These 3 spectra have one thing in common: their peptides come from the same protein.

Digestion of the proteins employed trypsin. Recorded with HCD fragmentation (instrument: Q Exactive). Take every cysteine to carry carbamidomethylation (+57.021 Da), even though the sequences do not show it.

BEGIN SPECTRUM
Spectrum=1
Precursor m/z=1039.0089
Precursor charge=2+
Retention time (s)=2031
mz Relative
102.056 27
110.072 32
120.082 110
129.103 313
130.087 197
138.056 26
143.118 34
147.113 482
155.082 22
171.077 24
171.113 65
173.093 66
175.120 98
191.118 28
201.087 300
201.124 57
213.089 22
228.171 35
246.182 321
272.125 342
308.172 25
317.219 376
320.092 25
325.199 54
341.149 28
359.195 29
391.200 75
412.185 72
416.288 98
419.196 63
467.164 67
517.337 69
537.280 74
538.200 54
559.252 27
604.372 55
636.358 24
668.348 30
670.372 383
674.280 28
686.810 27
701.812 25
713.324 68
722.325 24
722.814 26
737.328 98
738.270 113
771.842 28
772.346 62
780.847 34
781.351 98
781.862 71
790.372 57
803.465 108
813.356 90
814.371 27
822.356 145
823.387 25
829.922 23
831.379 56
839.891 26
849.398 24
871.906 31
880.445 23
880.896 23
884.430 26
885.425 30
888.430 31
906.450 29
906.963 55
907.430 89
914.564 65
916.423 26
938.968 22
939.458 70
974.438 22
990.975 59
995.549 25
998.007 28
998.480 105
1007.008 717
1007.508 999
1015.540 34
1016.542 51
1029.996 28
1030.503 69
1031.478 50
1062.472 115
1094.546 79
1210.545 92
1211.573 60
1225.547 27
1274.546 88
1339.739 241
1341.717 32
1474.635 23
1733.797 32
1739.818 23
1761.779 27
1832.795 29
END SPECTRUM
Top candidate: AEAFGM(ox)DPARPDQASTVAVK - firm
Peak annotations: immonium E = 102.056, immonium F = 120.082, y1-H2O+ = 129.103, y1-NH3+ = 130.087, int. VA-CO = 143.118, y1+ = 147.113, int. VA = 171.113, a2+ = 173.093, b2+ = 201.087, int. TV = 201.124, int. DP = 213.089, y2-H2O+ = 228.171, y2+ = 246.182, b3+ = 272.125, y3+ = 317.219, int. GM(ox)D = 320.092, int. PAR = 325.199, int. PDQ = 341.149, int. ASTV = 359.195, a4+ = 391.200, int. PDQA = 412.185, y4+ = 416.288, b4+ = 419.196, int. FGM(ox)D = 467.164, y5+ = 517.337, int. PARPD = 537.280, b6-CH4SO+ = 559.252, y6+ = 604.372, y13++ = 670.372, b7-CH4SO+ = 674.280, b13++ = 701.812, b14++ = 737.328, b7+ = 738.270, b15-H2O++ = 771.842, b15++ = 780.847, y8+ = 803.465, b16-H2O++ = 822.356, y16++ = 829.922, b16++ = 831.379, b17-H2O++ = 871.906, b17++ = 880.896, y18-CH4SO++ = 906.963, b18++ = 916.423, y18++ = 938.968, precursor-CH4SO++ = 1007.008, precursor-CH4SO++ isotope = 1007.508, y10+ = 1015.540, precursor-H2O++ = 1029.996, precursor-NH3++ = 1030.503, b10+ = 1062.472, b12-CH4SO+ = 1210.545, b12+ = 1274.546, y13+ = 1339.739

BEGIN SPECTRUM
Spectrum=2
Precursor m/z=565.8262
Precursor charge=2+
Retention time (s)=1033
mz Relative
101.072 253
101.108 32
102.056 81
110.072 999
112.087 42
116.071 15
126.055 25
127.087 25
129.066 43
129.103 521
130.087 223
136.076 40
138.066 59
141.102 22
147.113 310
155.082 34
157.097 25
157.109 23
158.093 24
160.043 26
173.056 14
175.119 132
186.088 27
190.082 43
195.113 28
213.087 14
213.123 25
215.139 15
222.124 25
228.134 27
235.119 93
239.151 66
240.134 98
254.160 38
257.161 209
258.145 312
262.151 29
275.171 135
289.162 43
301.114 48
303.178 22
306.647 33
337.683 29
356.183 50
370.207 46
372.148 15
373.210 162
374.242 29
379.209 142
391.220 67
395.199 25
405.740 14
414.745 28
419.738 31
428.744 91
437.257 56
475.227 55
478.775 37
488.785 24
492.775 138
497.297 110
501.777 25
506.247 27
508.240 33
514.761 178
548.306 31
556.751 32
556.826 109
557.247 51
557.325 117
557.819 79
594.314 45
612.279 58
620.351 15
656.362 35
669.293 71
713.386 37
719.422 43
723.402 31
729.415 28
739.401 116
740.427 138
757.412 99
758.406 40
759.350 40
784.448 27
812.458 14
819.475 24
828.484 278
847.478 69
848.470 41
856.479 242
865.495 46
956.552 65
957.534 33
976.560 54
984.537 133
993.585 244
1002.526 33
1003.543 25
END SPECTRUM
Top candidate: HPRPPATVQK - firm
Peak annotations: immonium Q = 101.072, immonium K = 101.108, immonium H = 110.072, immonium R-NH3 = 112.087, y1-H2O+ = 129.103, y1-NH3+ = 130.087, y1+ = 147.113, int. PP = 195.113, int. VQ = 228.134, b2+ = 235.119, int. PR = 254.160, y2-H2O+ = 257.161, y2-NH3+ = 258.145, y2+ = 275.171, b7-H2O++ = 370.207, b3-H2O+ = 373.210, y3+ = 374.242, b7++ = 379.209, b3+ = 391.220, b8-H2O++ = 419.738, b8++ = 428.744, y9-NH3++ = 488.785, b9++ = 492.775, y9++ = 497.297, precursor-H2O++ = 556.826, precursor-H2O++ isotope = 557.325, int. PRPPAT = 620.351, b6+ = 656.362, y7-NH3+ = 723.402, a7+ = 729.415, b7-H2O+ = 739.401, y7+ = 740.427, b7+ = 757.412, a8+ = 828.484, b8+ = 856.479, y9-NH3+ = 976.560, b9+ = 984.537, y9+ = 993.585

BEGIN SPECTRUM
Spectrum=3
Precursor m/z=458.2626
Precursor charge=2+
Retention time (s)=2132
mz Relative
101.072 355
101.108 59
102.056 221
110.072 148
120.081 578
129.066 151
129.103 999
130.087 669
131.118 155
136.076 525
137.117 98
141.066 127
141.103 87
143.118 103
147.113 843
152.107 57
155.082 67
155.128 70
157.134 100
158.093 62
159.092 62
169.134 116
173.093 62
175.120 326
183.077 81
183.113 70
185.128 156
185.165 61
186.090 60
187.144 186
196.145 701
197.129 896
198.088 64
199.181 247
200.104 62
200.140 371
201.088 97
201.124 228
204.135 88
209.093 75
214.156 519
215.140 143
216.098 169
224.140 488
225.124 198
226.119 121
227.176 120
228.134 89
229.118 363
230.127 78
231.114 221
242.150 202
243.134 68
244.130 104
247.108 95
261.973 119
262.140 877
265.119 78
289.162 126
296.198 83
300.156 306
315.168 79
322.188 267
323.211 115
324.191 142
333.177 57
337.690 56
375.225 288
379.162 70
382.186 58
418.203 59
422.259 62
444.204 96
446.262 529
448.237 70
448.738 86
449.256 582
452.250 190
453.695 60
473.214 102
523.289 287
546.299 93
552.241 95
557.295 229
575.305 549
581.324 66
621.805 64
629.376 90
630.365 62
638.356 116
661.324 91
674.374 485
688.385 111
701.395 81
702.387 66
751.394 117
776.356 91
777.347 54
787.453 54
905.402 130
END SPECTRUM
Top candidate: QLVEALDK - firm
Peak annotations: a1+ = 101.072, immonium K = 101.108, immonium E = 102.056, y1-H2O+ = 129.103, y1-NH3+ = 130.087, y1+ = 147.113, a2+ = 214.156, b2-H2O+ = 224.140, b2-NH3+ = 225.124, b2+ = 242.150, y2-H2O+ = 244.130, y2+ = 262.140, int. VEA = 300.156, b3-H2O+ = 323.211, b3-NH3+ = 324.191, y6++ = 337.690, y3+ = 375.225, y4+ = 446.262, precursor-H2O++ = 449.256, b4-H2O+ = 452.250, b5-H2O+ = 523.289, y5-H2O+ = 557.295, y5+ = 575.305, y6+ = 674.374, b7-H2O+ = 751.394, y7+ = 787.453

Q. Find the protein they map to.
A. Fibroblast growth factor receptor 4 (FGFR4, P22455, Homo sapiens).

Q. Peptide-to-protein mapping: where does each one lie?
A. HPRPPATVQK (399-408), AEAFGMDPARPDQASTVAVK (484-503), QLVEALDK (738-745).

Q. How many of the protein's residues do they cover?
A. The peptides cover 38 of the 802 residues, i.e. 5%.